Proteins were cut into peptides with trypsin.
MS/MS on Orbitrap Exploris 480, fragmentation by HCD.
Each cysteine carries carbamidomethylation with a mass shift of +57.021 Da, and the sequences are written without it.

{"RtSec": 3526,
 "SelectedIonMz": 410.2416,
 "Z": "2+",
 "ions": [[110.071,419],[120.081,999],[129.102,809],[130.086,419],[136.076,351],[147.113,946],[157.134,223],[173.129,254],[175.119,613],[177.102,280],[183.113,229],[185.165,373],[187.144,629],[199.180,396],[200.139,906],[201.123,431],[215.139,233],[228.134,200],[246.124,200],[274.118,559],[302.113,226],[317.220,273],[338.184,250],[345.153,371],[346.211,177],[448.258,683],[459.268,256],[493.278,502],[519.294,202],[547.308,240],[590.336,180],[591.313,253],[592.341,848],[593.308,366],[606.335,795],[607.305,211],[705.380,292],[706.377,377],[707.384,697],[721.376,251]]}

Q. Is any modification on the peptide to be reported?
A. No, nothing to report.

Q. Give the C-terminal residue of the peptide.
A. Lysine, written K.

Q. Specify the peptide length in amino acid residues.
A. Length: 8 residues.

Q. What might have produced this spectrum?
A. NLVFAGAK (prob. 99%)

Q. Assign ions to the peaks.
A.
- immonium F, 120.081
- y1-H2O, 129.102
- y1-NH3, 130.086
- y1, 147.113
- a2, 200.139
- y2-NH3, 201.123
- b2, 228.134
- y4, 346.211
- y5, 493.278
- y6, 592.341